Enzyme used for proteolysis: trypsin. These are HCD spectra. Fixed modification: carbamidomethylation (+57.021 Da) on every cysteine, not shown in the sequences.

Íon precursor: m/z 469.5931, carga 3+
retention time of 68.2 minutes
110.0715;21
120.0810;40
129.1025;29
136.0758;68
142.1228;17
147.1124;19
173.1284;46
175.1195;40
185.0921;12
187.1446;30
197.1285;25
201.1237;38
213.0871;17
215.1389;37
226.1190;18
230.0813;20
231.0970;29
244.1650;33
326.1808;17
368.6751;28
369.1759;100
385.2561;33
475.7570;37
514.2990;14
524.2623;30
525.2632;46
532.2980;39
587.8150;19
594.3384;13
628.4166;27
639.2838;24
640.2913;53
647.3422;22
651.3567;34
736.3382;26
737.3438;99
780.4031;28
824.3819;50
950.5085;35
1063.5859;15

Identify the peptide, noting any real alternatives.
ITELGLEHEPLR (99%)

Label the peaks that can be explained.
175.1195: y1; 532.2980: y9(2+); 475.7570: y8(2+); 215.1389: b2; 950.5085: y8; 651.3567: y5; 385.2561: y3; 187.1446: a2; 780.4031: y6; 197.1285: b2-H2O; 647.3422: y11(2+); 110.0715: Imm-H; 587.8150: y10-H2O(2+); 326.1808: y5(2+); 1063.5859: y9; 514.2990: y4

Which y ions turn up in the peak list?
y1, y3, y4, y5, y6, y8, y9 and y11.

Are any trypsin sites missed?
None present.